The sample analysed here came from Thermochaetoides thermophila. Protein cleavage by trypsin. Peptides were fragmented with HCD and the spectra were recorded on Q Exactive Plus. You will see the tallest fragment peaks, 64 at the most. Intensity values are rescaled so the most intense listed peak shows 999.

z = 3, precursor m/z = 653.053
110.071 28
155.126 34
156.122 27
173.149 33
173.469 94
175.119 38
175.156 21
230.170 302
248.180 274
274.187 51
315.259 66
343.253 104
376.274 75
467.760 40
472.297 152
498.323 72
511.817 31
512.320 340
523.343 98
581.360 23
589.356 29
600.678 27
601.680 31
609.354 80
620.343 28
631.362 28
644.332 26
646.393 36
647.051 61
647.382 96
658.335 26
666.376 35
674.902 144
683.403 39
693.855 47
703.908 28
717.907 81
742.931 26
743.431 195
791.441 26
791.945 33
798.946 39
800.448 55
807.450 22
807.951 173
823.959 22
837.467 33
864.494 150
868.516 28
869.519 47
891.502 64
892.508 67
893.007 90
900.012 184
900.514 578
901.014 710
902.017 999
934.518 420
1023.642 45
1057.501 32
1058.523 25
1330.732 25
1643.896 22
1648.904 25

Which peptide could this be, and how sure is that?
{"(tmt)-IEHGK(tmt)PGQEFK(tmt)": 0.99}

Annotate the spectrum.
y6 = 934.518, b5^2+ = 512.320, intact tag = 230.170, y9^2+ = 743.431, y10^2+ = 807.951, b2 = 472.297, y8^2+ = 674.902, b1 = 343.253, y2 = 523.343, prec-NH3^3+ = 647.382, b9^2+ = 717.907, b3 = 609.354, y1 = 376.274, a1 = 315.259, prec-H2O^3+ = 647.051, b5 = 1023.642, y6^2+ = 467.760, y10-H2O^2+ = 798.946, y7^2+ = 646.393, b4 = 666.376, b10^2+ isotope = 791.945, y5 = 837.467, b7^2+ = 589.356, imm(H) = 110.071, b10^2+ = 791.441, a3 = 581.360

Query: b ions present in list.
b1, b2, b3, b4, b5, b7, b9 and b10.

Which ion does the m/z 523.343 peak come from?
Ion y2 is the peak at m/z 523.343: the last 2 residues (FK), charge 1+.

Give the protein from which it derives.
Dolichyl-phosphate-mannose--protein mannosyltransferase (CTHT_0059600, G0SET1, Chaetomium thermophilum), residues 464 to 474.

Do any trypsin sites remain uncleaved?
None.